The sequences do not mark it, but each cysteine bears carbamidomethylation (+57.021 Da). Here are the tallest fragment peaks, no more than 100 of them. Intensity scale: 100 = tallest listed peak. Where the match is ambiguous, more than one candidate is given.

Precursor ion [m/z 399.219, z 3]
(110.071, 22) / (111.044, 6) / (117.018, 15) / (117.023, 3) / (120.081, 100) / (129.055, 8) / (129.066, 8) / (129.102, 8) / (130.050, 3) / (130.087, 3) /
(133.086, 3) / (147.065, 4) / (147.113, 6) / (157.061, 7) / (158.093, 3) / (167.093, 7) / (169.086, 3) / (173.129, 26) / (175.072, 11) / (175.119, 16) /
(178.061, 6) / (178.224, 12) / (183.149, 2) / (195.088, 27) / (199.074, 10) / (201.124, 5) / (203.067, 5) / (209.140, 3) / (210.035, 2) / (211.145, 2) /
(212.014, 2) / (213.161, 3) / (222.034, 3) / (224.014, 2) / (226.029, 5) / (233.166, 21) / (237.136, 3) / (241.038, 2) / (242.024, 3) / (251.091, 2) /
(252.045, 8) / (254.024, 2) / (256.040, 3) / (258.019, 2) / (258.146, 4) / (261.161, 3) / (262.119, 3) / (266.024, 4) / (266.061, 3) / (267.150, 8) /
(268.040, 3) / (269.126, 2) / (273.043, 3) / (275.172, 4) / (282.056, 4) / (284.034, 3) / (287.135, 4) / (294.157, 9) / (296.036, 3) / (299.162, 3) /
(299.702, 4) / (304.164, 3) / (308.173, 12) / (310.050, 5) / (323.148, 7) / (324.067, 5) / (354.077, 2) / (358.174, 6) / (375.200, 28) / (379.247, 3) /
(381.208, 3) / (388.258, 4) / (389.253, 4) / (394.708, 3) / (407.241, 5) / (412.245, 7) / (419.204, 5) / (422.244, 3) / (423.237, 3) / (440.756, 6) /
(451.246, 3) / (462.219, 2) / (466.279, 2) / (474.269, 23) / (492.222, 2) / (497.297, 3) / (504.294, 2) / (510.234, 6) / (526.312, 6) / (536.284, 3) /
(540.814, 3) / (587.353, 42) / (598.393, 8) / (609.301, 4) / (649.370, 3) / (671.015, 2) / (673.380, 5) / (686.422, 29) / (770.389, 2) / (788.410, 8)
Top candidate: N(+0.98)SLGHVLVAER - confident
Modifications: deamidation on N1 | Molecular formula: C51H86N16O17 | Matched intensity: 34% | Neutral mass: 1194.635 Da | Order not fixed by the main ion series: none
Fragment assignments: 175.119 y1 +R; 304.164 y2 +E; 375.200 y3 +A; 474.269 y4 +V; 587.353 y5 +L; 686.422 y6 +V; 412.245 y7 2+ +H; 440.756 y8 2+ +G; 497.297 y9 2+ +L; 540.814 y10 2+ +S; 203.067 b2 +N(+0.98)S; 510.234 b5 +LGH; 609.301 b6 +V; 158.093 y1-NH3; 287.135 y2-NH3; 358.174 y3-NH3; 492.222 b5-H2O; 175.072 a2; 258.146 int SLG; 294.157 int GHV; 308.173 int LGH; 407.241 int LGHV; 110.071 H immonium

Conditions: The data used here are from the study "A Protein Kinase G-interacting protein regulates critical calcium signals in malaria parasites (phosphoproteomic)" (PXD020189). This sample is of Plasmodium berghei ANKA origin. Recorded for this sample: strain: ANKA. The protease here was trypsin. The peptides were measured on Orbitrap Fusion Lumos.